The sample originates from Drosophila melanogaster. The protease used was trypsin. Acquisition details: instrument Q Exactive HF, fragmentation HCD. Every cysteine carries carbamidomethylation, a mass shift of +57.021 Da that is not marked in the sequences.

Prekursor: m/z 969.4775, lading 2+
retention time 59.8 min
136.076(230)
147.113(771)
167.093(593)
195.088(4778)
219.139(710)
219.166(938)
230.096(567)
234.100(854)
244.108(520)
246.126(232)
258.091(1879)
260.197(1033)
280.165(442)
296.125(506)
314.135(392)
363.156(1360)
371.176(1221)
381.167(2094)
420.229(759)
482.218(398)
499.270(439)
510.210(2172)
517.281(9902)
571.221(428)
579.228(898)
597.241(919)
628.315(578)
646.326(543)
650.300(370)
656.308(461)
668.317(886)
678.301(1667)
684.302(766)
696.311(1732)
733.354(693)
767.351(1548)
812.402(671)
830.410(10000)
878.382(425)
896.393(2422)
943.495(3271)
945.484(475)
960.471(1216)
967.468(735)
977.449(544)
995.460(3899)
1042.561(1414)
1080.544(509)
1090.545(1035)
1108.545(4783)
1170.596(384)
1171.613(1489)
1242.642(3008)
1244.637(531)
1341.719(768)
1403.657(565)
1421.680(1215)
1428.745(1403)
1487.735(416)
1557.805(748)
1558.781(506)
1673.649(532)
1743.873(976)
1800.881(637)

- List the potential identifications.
  HGWESVAEVLPSEPCLK
Conf.: 99%
Lower-ranked matches: none

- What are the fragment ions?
  147.11 (y1); 260.20 (y2); 420.23 (y3); 517.28 (y4); 646.33 (y5); 733.35 (y6); 830.41 (y7); 943.50 (y8); 1042.56 (y9); 1171.61 (y10); 1242.64 (y11); 1341.72 (y12); 1428.75 (y13); 1557.81 (y14); 1743.87 (y15); 1800.88 (y16); 195.09 (b2); 381.17 (b3); 510.21 (b4); 597.24 (b5); 696.31 (b6); 767.35 (b7); 896.39 (b8); 995.46 (b9); 1108.55 (b10); 1421.68 (b13); 499.27 (y4-H2O); 628.32 (y5-H2O); 812.40 (y7-H2O); 363.16 (b3-H2O); 579.23 (b5-H2O); 678.30 (b6-H2O); 878.38 (b8-H2O); 977.45 (b9-H2O); 1090.55 (b10-H2O); 1403.66 (b13-H2O); 167.09 (a2); 482.22 (a4); 668.32 (a6); 967.47 (a9); 1080.54 (a10); 960.47 (p-H2O 2+); 230.10 (internal PC-CO); 244.11 (internal GW); 258.09 (internal PC); 296.13 (internal PSE-H2O); 314.14 (internal PSE); 371.18 (internal PCL); 571.22 (internal PSEPC); 684.30 (internal PSEPCL)

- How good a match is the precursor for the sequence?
  m/z calculated: 969.4749. Resulting error: +2.7 ppm.

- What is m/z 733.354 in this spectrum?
  The ion observed at m/z 733.354 is y6. It represents the last 6 residues (SEPCLK), charge 1+.

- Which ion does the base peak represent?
  The peak at m/z 830.410 is assigned to y7, which represents the last 7 residues (PSEPCLK), charge 1+.